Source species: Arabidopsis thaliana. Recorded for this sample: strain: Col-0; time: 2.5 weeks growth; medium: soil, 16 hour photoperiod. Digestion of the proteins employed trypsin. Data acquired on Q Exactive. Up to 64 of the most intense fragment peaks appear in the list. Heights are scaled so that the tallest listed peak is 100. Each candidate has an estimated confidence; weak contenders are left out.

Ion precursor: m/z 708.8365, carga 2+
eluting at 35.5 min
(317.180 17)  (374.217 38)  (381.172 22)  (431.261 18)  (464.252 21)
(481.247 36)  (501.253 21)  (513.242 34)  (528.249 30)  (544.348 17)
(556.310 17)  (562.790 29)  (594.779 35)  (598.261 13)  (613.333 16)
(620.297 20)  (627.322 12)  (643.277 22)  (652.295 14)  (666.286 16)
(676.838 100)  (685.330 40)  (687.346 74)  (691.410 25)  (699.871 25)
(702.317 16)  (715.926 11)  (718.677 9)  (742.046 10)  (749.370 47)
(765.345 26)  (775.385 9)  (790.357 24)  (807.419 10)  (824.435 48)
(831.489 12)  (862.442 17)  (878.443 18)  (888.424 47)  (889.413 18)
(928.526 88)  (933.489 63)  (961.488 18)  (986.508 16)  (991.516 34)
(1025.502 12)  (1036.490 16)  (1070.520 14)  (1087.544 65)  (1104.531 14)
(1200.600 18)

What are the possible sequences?
LDYHNFVFSM[+15.9949]K
How sure: 0.99

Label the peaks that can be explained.
528.249 (y4); 627.322 (y5); 888.424 (y7); 1025.502 (y8); 513.242 (y8(2+)); 594.779 (y9(2+)); 652.295 (y10(2+)); 643.277 (b5); 790.357 (b6); 889.413 (b7); 1036.490 (b8); 317.180 (y3-CH4SO); 464.252 (y4-CH4SO); 824.435 (y7-CH4SO); 961.488 (y8-CH4SO); 481.247 (y8-CH4SO(2+)); 620.297 (y10-CH4SO(2+)); 676.838 (precursor-CH4SO(2+))

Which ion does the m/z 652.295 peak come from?
m/z 652.295 is identified as y10(2+), representing the last 10 residues (DYHNFVFSMK), charge 2+.

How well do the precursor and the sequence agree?
Against the calculated m/z of 708.8345, the error is +2.9 ppm.

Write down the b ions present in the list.
b5, b6, b7 and b8.

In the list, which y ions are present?
y4, y5, y7, y8, y9 and y10.